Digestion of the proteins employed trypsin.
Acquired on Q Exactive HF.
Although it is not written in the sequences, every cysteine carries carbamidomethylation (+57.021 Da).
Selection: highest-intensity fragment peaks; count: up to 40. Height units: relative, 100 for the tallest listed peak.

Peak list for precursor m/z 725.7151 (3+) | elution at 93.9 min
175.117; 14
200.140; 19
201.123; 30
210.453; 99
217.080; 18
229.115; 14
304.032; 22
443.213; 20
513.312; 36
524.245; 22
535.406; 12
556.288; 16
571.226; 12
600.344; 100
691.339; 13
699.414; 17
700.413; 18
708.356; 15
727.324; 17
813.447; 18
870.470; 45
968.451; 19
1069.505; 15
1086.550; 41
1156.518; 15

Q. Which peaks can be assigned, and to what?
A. y(1) at 175.117; y(4) at 513.312; y(5) at 600.344; y(6) at 699.414; y(8) at 870.470; y(10) at 1086.550; b(2) at 229.115; b(4) at 443.213; b(5) at 556.288; b(8) at 813.447; a(2) at 201.123; SE internal at 217.080

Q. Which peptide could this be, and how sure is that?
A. EVVDILGSYLSEGNVSPLQR (confidence 99%)

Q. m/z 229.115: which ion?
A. m/z 229.115 is labelled b(2), which refers to the first 2 residues (EV), charge 1+.